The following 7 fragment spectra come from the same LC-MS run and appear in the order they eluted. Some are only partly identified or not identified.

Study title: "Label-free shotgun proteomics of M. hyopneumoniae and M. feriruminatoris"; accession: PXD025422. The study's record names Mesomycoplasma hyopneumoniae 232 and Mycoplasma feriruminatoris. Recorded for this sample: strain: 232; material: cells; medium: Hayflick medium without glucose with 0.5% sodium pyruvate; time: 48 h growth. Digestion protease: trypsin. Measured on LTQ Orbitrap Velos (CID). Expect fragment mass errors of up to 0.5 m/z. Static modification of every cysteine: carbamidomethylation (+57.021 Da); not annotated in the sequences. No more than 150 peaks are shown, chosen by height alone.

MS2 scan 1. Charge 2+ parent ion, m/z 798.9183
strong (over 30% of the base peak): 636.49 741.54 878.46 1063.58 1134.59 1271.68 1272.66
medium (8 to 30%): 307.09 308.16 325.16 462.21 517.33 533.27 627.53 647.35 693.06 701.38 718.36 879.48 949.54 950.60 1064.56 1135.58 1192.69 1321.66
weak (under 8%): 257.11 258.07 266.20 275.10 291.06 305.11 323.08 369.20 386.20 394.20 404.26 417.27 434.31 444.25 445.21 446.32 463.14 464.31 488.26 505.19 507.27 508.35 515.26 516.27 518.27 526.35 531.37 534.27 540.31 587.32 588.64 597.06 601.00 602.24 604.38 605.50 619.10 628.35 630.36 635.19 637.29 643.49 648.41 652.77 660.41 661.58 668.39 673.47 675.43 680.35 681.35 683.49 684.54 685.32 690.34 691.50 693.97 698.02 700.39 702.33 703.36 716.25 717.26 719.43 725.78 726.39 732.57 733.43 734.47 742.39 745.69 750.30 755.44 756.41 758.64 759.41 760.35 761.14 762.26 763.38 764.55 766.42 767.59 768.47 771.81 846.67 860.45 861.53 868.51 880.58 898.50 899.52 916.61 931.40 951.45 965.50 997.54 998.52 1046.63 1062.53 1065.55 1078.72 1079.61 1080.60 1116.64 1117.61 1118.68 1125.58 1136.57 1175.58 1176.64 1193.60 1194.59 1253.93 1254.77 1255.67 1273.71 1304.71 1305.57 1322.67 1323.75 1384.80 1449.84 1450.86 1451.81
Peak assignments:
y2 +QK: 275.10
y3 +E: 404.26
y4 +L: 517.33
y5 +Y: 680.35
y7 +PT: 878.46
y8 +A: 949.54
y9 +N: 1063.58
y10 +A: 1134.59
y11 +H: 1271.68
y11(2+): 636.49
y12 +I: 1384.80
y12(2+): 693.06
y13(2+) +P: 741.54
b3 +NPI: 325.16
b4 +H: 462.21
b5 +A: 533.27
b6 +N: 647.35
b7 +A: 718.36
b9 +PT: 916.61
b10 +Y: 1079.61
b11 +L: 1192.69
b12 +E: 1321.66
b13 +Q: 1449.84
y3-18: 386.20
y6-18: 763.38
y7-18: 860.45
y10-18: 1116.64
y11-18(2+): 627.53
b3-18: 307.09
b4-17: 445.21
b5-18: 515.26
b5-17: 516.27
b6-17: 630.36
b7-18: 700.39
b7-17: 701.38
b9-18: 898.50
b9-17: 899.52
b10-17: 1062.53
b11-17: 1175.58
b12-17: 1304.71
a4: 434.31
a7: 690.34
b4+i: 463.14
y4+i: 518.27
b5+i: 534.27
b6+i: 648.41
y5+i: 681.35
b7-17+i: 702.33
b7+i: 719.43
y7+i: 879.48
y8+i: 950.60
y9+i: 1064.56
b10+i: 1080.60
y10+i: 1135.58
b11-17+i: 1176.64
b11+i: 1193.60
y11+i: 1272.66
b12-17+i: 1305.57
b12+i: 1322.67
b13+i: 1450.86
Best hit: NPIHANAPTYLEQK via the M+1 peak, probability 99%
PTMs: none | Formula: C71H110N20O22 | Monoisotopic mass: 1594.8104 Da | Observed mass: 1595.822 Da (M+1 peak)

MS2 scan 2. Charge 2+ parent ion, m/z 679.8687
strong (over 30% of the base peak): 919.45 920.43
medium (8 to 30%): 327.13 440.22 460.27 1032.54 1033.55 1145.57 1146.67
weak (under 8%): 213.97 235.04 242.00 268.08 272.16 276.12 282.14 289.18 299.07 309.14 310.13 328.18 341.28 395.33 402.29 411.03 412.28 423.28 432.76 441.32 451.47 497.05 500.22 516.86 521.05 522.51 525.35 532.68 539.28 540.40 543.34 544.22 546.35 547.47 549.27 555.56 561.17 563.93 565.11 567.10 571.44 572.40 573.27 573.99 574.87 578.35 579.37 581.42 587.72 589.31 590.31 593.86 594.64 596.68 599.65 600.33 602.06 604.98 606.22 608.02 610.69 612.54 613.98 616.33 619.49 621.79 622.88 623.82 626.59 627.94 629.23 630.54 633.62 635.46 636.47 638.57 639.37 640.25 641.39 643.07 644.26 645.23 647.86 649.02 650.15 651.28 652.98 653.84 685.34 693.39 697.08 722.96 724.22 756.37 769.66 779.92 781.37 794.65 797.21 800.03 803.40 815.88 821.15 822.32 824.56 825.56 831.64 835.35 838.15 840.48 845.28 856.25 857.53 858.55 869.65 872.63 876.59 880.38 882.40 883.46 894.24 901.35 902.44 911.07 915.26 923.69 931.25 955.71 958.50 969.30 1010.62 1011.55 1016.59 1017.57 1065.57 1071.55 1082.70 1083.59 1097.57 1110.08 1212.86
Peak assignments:
y6: 693.39
y8 +PE: 919.45
y8(2+): 460.27
y9 +I: 1032.54
y9(2+): 516.86
y10 +I: 1145.57
y10(2+): 573.27
y11(2+) +V: 622.88
b2 +NV: 213.97
b3 +I: 327.13
b4 +I: 440.22
b7 +PEN[Deamidated]: 781.37
y11-18(2+): 613.98
a4: 412.28
b4+i: 441.32
y8+i: 920.43
y9+i: 1033.55
y10+i: 1146.67
Best hit: NVIIPEN[Deamidated]GQVFK, probability 98%
PTMs: deamidation on N7 | Formula: C62H99N15O19 | Monoisotopic mass: 1357.7242 Da | Mass error: -1.0 ppm | Observed mass: 1357.723 Da

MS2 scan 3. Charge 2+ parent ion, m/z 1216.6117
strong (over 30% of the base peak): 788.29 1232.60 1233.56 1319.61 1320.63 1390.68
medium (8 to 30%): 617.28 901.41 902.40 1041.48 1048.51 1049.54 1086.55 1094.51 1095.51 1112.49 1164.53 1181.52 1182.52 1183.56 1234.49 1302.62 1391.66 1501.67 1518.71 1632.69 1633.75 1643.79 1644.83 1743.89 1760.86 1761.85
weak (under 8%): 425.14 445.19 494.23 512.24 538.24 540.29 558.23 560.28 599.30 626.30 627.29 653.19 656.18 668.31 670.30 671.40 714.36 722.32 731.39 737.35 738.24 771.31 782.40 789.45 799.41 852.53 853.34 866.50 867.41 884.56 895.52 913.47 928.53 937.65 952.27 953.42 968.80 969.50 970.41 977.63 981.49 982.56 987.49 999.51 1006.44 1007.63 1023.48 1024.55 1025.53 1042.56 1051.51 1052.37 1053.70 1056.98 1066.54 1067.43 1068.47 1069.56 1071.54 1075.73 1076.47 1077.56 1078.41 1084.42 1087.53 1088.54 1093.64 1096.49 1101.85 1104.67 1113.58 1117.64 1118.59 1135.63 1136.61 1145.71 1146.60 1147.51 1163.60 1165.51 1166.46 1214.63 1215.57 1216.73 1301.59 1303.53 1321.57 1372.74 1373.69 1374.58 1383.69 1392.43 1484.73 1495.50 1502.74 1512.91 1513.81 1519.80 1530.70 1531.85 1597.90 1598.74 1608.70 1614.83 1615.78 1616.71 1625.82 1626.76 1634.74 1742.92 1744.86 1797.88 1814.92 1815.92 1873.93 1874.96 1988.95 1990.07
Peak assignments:
y5: 560.28
y6 +G: 617.28
y7 +N: 731.39
y8 +G: 788.29
y9 +L: 901.41
y10 +F: 1048.51
y11 +S: 1135.63
y12 +P: 1232.60
y13 +S: 1319.61
y14 +A: 1390.68
y15 +Q: 1518.71
y16 +N: 1632.69
y17 +Q: 1760.86
y18 +I: 1873.93
y19 +D: 1988.95
b5: 558.23
b7 +IQ: 799.41
b8 +N: 913.47
b9 +Q: 1041.48
b10 +A: 1112.49
b13 +SPS: 1383.69
b14 +F: 1530.70
b15 +L: 1643.79
b17 +GN: 1814.92
y6-18: 599.30
y13-18: 1301.59
y13-17: 1302.62
y14-18: 1372.74
y15-17: 1501.67
y16-18: 1614.83
b4-18: 425.14
b5-18: 540.29
b7-17: 782.40
b9-18: 1023.48
b10-18: 1094.51
b10-17: 1095.51
b11-18: 1181.52
b15-18: 1625.82
b17-17: 1797.88
y8+i: 789.45
y9+i: 902.40
b9+i: 1042.56
y10+i: 1049.54
b10-17+i: 1096.49
b10+i: 1113.58
y11+i: 1136.61
y12+i: 1233.56
y13-17+i: 1303.53
y13+i: 1320.63
y14+i: 1391.66
y15+i: 1519.80
b14+i: 1531.85
y16+i: 1633.75
b15+i: 1644.83
y17+i: 1761.85
y18+i: 1874.96
y19+i: 1990.07
Best hit: IDTIDIQNQASPSFLGNGGQEVK via the M+1 peak, probability 99%
PTMs: none | Formula: C104H167N29O38 | Monoisotopic mass: 2430.2027 Da | Observed mass: 2431.209 Da (M+1 peak)

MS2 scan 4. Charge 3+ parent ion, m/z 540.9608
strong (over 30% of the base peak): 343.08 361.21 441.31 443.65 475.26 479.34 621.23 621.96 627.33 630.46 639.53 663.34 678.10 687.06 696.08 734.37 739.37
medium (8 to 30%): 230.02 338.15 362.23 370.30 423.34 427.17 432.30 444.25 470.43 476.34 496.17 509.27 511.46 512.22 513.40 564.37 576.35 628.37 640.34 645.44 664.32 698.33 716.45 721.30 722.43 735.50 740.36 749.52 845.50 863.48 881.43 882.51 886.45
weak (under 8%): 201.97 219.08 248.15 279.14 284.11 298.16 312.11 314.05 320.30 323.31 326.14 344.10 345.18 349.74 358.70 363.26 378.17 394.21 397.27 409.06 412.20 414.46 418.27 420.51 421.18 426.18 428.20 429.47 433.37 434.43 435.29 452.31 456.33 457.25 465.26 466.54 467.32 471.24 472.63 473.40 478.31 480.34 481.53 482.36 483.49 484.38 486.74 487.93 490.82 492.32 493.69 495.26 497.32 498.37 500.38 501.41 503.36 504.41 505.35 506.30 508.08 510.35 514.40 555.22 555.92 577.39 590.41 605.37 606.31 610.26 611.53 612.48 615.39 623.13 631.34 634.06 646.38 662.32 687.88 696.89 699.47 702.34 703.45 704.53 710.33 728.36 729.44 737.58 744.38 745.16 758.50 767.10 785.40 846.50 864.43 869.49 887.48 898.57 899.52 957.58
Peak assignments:
y2 +TK: 248.15
y4 +IN: 475.26
y5 +T: 576.35
y6 +S: 663.34
y7 +A: 734.37
y8 +F: 881.43
y8(2+): 441.31
y12(2+): 639.53
y13(2+) +L: 696.08
b2 +ND: 230.02
b3 +L: 343.08
b7: 739.37
b7(2+): 370.30
b8 +F: 886.45
b8(2+): 443.65
b9(2+) +A: 479.34
b13(2+): 687.06
y8-18: 863.48
y8-18(2+): 432.30
b7-18(2+): 361.21
b9-18(2+): 470.43
b11-18(2+): 564.37
b13-18(2+): 678.10
y4+i: 476.34
y5+i: 577.39
y6+i: 664.32
y7+i: 735.50
b7+i: 740.36
y8+i: 882.51
b8+i: 887.48
Best hit: NDLPVTVFASTINTK via the M+1 peak, probability 99%
PTMs: none | Formula: C72H118N18O24 | Monoisotopic mass: 1618.8566 Da | Observed mass: 1619.861 Da (M+1 peak)

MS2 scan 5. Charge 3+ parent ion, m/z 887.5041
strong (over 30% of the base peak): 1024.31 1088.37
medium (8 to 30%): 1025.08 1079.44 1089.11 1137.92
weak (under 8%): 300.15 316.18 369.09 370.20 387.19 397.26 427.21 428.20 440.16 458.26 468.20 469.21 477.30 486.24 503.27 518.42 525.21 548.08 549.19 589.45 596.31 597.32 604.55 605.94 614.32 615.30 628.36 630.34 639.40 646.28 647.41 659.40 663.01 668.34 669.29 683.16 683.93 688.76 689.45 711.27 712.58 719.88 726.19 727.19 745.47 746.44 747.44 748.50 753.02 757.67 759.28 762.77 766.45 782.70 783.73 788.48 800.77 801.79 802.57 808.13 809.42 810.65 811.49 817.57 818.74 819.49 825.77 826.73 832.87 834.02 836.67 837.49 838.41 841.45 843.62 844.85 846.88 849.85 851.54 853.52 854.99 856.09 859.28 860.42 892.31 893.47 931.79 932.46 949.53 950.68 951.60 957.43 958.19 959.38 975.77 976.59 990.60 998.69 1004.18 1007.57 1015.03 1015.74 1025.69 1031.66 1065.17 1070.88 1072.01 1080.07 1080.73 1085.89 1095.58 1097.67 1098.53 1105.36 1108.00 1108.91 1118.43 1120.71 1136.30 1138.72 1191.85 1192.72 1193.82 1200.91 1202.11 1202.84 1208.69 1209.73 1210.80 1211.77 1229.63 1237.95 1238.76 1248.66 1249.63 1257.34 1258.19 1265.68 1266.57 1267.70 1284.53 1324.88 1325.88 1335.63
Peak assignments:
y17(2+): 975.77
y18(2+) +P: 1024.31
y19(2+) +Q: 1088.37
y20(2+) +V: 1137.92
y19-18(2+) or b20(2+): 1079.44
Best hit: SVAEVQPSVLQVVNLPLVERPVCK, probability 90%
PTMs: only the fixed ones | Formula: C118H202N32O35S | Monoisotopic mass: 2659.4731 Da | Mass error: +6.5 ppm | Observed mass: 2659.490 Da

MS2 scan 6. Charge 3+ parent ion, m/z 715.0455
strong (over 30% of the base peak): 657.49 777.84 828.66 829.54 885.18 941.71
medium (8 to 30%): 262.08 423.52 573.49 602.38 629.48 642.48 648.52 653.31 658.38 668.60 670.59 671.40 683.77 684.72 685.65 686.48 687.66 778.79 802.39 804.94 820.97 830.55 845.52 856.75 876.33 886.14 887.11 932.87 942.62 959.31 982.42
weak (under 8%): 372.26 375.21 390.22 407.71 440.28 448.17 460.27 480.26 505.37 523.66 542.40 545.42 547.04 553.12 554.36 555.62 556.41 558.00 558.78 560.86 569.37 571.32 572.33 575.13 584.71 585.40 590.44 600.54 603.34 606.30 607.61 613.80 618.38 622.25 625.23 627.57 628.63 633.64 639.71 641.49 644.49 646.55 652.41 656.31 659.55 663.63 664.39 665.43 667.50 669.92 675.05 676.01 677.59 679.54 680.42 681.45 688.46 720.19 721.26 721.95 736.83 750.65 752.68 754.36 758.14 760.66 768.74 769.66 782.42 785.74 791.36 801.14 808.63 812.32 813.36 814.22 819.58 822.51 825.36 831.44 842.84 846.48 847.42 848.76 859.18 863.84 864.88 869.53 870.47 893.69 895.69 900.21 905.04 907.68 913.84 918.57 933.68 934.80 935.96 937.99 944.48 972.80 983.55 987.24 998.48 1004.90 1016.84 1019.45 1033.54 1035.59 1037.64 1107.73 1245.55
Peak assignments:
y3 +NEK: 390.22
y5 +HN[Deamidated]: 642.48
y8 +IGF: 959.31
y12(2+): 657.49
y14(2+) +LQ: 777.84
y15(2+) +T: 828.66
y16(2+) +L: 885.18
y17(2+) +I: 941.71
b2 +FN: 262.08
b3 +I: 375.21
y12-18(2+): 648.52
a7: 802.39
Best hit: FNILTLQGPSLIGFHN[Deamidated]NEK, probability 70%; or FNILTLQGPSLIGFHNN[Deamidated]EK, probability 30%
Observed mass: 2142.115 Da

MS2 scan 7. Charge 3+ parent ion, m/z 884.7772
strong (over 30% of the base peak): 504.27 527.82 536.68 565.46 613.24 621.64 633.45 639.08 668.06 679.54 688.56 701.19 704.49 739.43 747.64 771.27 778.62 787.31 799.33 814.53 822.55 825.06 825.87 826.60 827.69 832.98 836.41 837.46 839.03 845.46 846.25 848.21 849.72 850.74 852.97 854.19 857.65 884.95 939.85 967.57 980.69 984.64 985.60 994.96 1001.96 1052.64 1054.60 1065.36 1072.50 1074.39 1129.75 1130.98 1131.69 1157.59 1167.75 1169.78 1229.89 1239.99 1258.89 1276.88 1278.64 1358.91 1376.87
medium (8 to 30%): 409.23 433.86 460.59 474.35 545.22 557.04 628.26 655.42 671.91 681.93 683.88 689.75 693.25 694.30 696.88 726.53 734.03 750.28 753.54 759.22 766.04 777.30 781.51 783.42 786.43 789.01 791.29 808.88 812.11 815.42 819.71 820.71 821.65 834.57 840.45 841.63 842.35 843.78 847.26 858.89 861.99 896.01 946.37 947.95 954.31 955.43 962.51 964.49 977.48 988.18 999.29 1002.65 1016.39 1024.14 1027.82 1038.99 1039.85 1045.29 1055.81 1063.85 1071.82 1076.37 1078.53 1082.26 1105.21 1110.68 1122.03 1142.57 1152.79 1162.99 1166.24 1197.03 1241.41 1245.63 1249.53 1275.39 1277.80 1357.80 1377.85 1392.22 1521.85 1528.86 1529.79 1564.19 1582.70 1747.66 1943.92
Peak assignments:
y9: 1072.50
y10 +G: 1129.75
y10(2+): 565.46
y12(2+) +VF: 688.56
y22(2+): 1197.03
b9: 1002.65
b13: 1376.87
b15(2+) +FG: 791.29
b17(2+) +PI: 896.01
b23(2+): 1239.99
b7-17: 759.22
b14-18(2+): 753.54
y11(2+) or b12(2+): 639.08
b13+i: 1377.85
Best hit: FLDIDGN[Deamidated]LLSSTVFGPIDETNDIR, probability 40%; or FLDIDGNLLSSTVFGPIDETNDIR via the M+1 peak, probability 15%
Observed mass: 2651.310 Da